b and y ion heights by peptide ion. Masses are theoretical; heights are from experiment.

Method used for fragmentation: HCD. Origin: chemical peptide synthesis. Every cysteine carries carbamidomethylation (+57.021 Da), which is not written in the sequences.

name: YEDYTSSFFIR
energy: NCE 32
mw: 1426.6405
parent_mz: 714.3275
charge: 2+
moz: [175.119, 293.113, 408.140, 435.271, 582.340, 669.372, 756.404, 857.452, 1020.515, 1135.542, 1264.584]
y: [12, 36, 48, 8, 10, 19, 51, 63, 50, 100, 19]
annotation: ["y1", "b2", "b3", "y3", "y4", "y5", "y6", "y7", "y8", "y9", "y10"]

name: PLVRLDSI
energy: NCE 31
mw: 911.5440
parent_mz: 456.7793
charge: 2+
moz: [132.102, 211.144, 219.134, 290.202, 310.213, 347.716, 391.232, 466.314, 603.346, 694.425, 702.414, 781.457, 815.499]
y: [17, 45, 15, 3, 23, 18, 15, 4, 15, 25, 100, 25, 76]
annotation: ["y1", "b2", "y2", "b5 2+", "b3", "b6 2+", "b7 2+", "b4", "y5", "b6", "y6", "b7", "y7"]

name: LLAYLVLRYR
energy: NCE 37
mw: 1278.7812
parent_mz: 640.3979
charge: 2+
moz: [175.119, 227.175, 298.213, 338.182, 353.722, 410.264, 461.276, 491.795, 494.283, 527.314, 574.360, 583.856, 607.367, 673.428, 706.436, 819.520, 942.614, 982.583, 1053.620, 1105.677, 1166.704]
y: [40, 100, 48, 15, 4, 7, 13, 19, 5, 42, 4, 42, 14, 3, 21, 21, 13, 20, 33, 4, 5]
annotation: ["y1", "b2", "b3", "y2", "y5 2+", "y6 2+", "b4", "y7 2+", "y3", "y8 2+", "b5", "y9 2+", "y4", "b6", "y5", "y6", "b8", "y7", "y8", "b9", "y9"]

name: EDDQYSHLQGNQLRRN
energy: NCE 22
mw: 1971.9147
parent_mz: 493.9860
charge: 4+
moz: [133.061, 245.077, 412.562, 429.239, 441.573, 493.268, 495.927, 538.613, 549.810, 576.956, 615.298, 618.339, 661.855]
y: [6, 2, 11, 10, 63, 10, 100, 11, 5, 30, 9, 2, 2]
annotation: ["y1", "b2", "y10 3+", "y7 2+", "y11 3+", "y8 2+", "y12 3+", "y13 3+", "y9 2+", "y14 3+", "y15 3+", "y10 2+", "y11 2+"]

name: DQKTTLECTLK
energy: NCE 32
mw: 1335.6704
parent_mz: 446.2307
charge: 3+
moz: [147.113, 244.093, 260.197, 287.645, 325.663, 344.187, 361.245, 372.188, 382.205, 473.235, 521.275, 539.248, 547.300, 574.283, 650.318, 687.367, 763.402, 816.410, 864.450, 965.497, 976.440]
y: [45, 17, 31, 1, 1, 2, 30, 13, 3, 10, 75, 11, 12, 28, 100, 6, 21, 2, 10, 9, 1]
annotation: ["y1", "b2", "y2", "b5 2+", "y5 2+", "b6 2+", "y3", "b3", "y6 2+", "b4", "y4", "b9 2+", "y9 2+", "b5", "y5", "b6", "y6", "b7", "y7", "y8", "b8"]

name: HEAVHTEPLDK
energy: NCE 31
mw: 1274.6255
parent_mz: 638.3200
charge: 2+
moz: [147.113, 262.140, 267.109, 338.146, 437.214, 472.277, 565.267, 569.791, 574.273, 702.367, 804.363, 839.426, 938.494, 1009.531, 1014.500, 1129.527, 1138.574]
y: [33, 50, 67, 17, 35, 100, 44, 13, 18, 12, 56, 18, 17, 65, 10, 13, 18]
annotation: ["y1", "y2", "b2", "b3", "b4", "y4", "b10 2+", "y10 2+", "b5", "y6", "b7", "y7", "y8", "y9", "b9", "b10", "y10"]

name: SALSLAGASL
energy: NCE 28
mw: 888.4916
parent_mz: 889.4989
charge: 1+
moz: [219.134, 272.160, 359.193, 418.230, 472.277, 531.314, 543.314, 600.335, 618.346, 671.372, 731.430, 758.404]
y: [44, 77, 100, 98, 61, 40, 70, 61, 32, 86, 93, 72]
annotation: ["y2", "b3", "b4", "y5", "b5", "y6", "b6", "b7", "y7", "b8", "y8", "b9"]

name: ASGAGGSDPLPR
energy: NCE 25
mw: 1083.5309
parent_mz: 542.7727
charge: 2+
moz: [159.076, 175.119, 216.098, 272.172, 287.135, 344.156, 385.256, 399.709, 401.178, 435.227, 463.738, 482.309, 488.210, 507.254, 597.336, 603.237, 684.367, 741.389, 798.410, 813.374, 869.448, 926.469]
y: [11, 2, 21, 16, 23, 7, 1, 7, 3, 6, 26, 64, 2, 20, 14, 11, 14, 31, 100, 6, 12, 23]
annotation: ["b2", "y1", "b3", "y2", "b4", "b5", "y3", "y8 2+", "b6", "y9 2+", "y10 2+", "y4", "b7", "y11 2+", "y5", "b8", "y6", "y7", "y8", "b10", "y9", "y10"]

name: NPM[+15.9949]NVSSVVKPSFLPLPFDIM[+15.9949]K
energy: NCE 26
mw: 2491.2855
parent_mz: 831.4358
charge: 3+
moz: [147.113, 212.103, 359.138, 473.181, 488.762, 572.250, 710.881, 758.895, 766.380, 774.928, 917.513, 944.451, 961.029, 976.517, 1010.563, 1067.584, 1141.102, 1420.755, 1516.783]
y: [19, 16, 14, 19, 14, 30, 35, 19, 54, 24, 16, 35, 43, 100, 11, 32, 11, 30, 8]
annotation: ["y1", "b2", "b3", "b4", "y8 2+", "b5", "y12 2+", "b14 2+", "y6", "y13 2+", "y16 2+", "b9", "y17 2+", "y8", "y18 2+", "y19 2+", "y20 2+", "y12", "b14"]

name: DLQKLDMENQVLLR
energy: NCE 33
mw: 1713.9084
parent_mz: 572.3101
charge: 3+
moz: [175.119, 229.118, 250.681, 288.203, 357.177, 401.287, 485.272, 487.237, 500.355, 544.258, 598.356, 608.287, 628.414, 679.877, 713.383, 742.457, 743.906, 844.423, 871.500, 973.466, 1002.540, 1087.509, 1117.567, 1215.567, 1230.651]
y: [30, 23, 1, 26, 9, 100, 7, 2, 77, 3, 9, 6, 29, 6, 32, 35, 3, 13, 9, 9, 5, 4, 5, 3, 5]
annotation: ["y1", "b2", "y4 2+", "y2", "b3", "y3", "b4", "b8 2+", "y4", "b9 2+", "b5", "b10 2+", "y5", "y11 2+", "b6", "y6", "y12 2+", "b7", "y7", "b8", "y8", "b9", "y9", "b10", "y10"]

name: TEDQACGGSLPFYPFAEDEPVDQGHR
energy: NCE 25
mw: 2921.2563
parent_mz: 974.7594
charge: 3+
moz: [175.119, 231.098, 312.178, 346.124, 369.199, 404.707, 469.228, 474.183, 497.258, 526.741, 545.220, 591.263, 612.285, 626.781, 700.315, 705.251, 711.353, 748.842, 762.272, 808.406, 819.294, 830.374, 903.908, 906.326, 937.449, 952.434, 1008.976, 1019.410, 1052.476, 1081.003, 1109.514, 1181.518, 1189.529, 1225.047, 1252.555, 1263.531, 1346.590, 1399.624, 1426.594, 1496.676, 1659.740, 1903.861]
y: [5, 16, 2, 10, 6, 12, 3, 15, 19, 3, 26, 4, 8, 7, 4, 9, 2, 92, 2, 30, 3, 27, 3, 6, 12, 100, 19, 16, 21, 12, 42, 18, 43, 23, 9, 7, 6, 5, 9, 31, 3, 4]
annotation: ["y1", "b2", "y2", "b3", "y3", "y7 2+", "y8 2+", "b4", "y4", "y9 2+", "b5", "y10 2+", "y5", "y11 2+", "y12 2+", "b6", "y6", "y13 2+", "b7", "y7", "b8", "y14 2+", "y15 2+", "b9", "y8", "y16 2+", "y17 2+", "b10", "y9", "y19 2+", "y20 2+", "y10", "y21 2+", "y22 2+", "y11", "b12", "y24 2+", "y12", "b13", "y13", "y14", "y16"]

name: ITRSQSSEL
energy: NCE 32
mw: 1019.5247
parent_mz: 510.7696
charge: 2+
moz: [132.102, 215.139, 371.240, 586.331, 673.363, 760.395, 806.400, 889.437, 907.448]
y: [48, 6, 9, 34, 37, 49, 14, 100, 26]
annotation: ["y1", "b2", "b3", "b5", "b6", "b7", "y7", "b8", "y8"]